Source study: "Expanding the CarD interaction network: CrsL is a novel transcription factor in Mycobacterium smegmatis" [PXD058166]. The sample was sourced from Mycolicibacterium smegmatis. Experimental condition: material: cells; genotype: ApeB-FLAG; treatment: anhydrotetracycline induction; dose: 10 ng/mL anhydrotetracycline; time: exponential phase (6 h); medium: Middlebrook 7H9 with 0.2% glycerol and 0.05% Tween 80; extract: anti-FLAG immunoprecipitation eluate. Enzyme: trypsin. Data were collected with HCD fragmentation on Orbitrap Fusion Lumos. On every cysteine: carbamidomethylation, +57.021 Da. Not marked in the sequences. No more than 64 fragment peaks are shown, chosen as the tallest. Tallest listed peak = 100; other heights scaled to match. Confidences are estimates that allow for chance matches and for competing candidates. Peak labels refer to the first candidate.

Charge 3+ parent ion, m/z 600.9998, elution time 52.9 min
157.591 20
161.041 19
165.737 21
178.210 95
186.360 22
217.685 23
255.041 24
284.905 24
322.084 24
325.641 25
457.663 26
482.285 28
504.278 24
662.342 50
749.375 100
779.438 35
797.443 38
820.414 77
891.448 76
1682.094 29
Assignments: 504.278 -> y4, 662.342 -> y6 +SA, 749.375 -> y7 +S, 820.414 -> y8 +A, 891.448 -> y9 +A, 797.443 -> b10, 779.438 -> b10-H2O
Putative peptide: LGTAAIAAGALAASSADLTR
P(correct): 90%
Bond coverage: 6 of 19
Residues whose order the peaks leave open: L1-A10, S15-A16, D17-R20